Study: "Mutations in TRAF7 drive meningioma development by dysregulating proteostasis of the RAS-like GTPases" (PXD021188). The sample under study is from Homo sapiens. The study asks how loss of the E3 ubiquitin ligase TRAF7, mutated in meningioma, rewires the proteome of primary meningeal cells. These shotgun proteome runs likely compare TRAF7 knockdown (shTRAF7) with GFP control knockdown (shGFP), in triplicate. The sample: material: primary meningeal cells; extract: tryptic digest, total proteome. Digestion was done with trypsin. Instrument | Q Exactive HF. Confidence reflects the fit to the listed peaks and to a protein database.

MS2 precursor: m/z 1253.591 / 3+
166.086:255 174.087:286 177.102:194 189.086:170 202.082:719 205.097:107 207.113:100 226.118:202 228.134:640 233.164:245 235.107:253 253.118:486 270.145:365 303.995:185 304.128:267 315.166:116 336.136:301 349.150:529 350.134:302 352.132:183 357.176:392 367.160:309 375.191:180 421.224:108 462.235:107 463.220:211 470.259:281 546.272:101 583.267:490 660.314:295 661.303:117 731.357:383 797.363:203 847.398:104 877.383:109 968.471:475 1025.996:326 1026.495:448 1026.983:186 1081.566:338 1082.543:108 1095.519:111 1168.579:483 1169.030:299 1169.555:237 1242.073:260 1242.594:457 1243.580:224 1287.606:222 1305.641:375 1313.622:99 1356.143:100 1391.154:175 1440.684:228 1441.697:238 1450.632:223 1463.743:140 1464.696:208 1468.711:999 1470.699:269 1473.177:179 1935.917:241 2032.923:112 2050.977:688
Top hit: STVSILDDHISHYPQLEDPMGFLNAYMGFINSF, probability 99%
Chemical formula: C171H248N40O52S2
Theoretical neutral mass: 3757.7433 Da
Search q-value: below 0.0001
Source protein: Mesoderm-specific transcript homolog protein (MEST, Q5EB52)
Protein's organism: Homo sapiens
Order not fixed by the main ion series: S1-T2, V3-S4, I5-D8, P14-Q15, L16-E17, P19-F22, L23-A25, Y26-I30
Ions assigned:
y1 166.09
y2 253.12
y3 367.16
y25++ 1464.70
b2 189.09
b4 375.19
b9 968.47
b10 1081.57
b11 1168.58
b12 1305.64
b13 1468.71
b15++ 847.40
b17 1935.92
b18 2050.98
b18++ 1026.00
b22++ 1242.07
b25++ 1391.15
y2-H2O 235.11
y3-H2O 349.15
y3-NH3 350.13
y4-H2O 462.24
y4-NH3 463.22
y7-H2O 797.36
b3-H2O 270.15
b4-H2O 357.18
b5-H2O 470.26
b18-H2O 2032.92
NS-CO internal 174.09
GF-CO internal 177.10
NS internal 202.08
GF internal 205.10
PQ internal 226.12
LN internal 228.13
INS internal 315.17
MGF internal 336.14
YMG internal 352.13
PMGFL internal 546.27
PQLED internal 583.27
PMGFLN internal 660.31
b18++ iso1 1026.50